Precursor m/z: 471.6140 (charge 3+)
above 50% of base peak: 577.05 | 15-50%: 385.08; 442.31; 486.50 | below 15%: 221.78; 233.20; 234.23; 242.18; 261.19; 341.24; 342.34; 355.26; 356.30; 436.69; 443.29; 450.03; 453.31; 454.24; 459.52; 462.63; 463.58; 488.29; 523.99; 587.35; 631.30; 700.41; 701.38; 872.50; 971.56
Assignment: FLPEGSKLVPVAR (prob. 90%)
Modifications: none
Formula: C66H109N17O17
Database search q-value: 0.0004
From protein: Nicotinate-nucleotide pyrophosphorylase [carboxylating] (QPRT, Q15274)
Location: 74-86
Neutral mass: 1411.820 Da
Marked peaks: 577.05 (y11(2+)); 385.08 (y11(3+)); 486.50 (b9(2+)); 442.31 (y4); 233.20 (a2); 261.19 (b2); 221.78 (y4(2+)); 443.29 (y4 isotope); 872.50 (b8); 971.56 (b9); 631.30 (b6)

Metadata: Organism(s): Homo sapiens. Conditions of this sample: method: Orbitrap Fusion Lumos, chymotrypsin digest, CID. Digestion was done with chymotrypsin. For these spectra the fragmentation method was CID. Expect fragment mass errors of up to 0.5 m/z.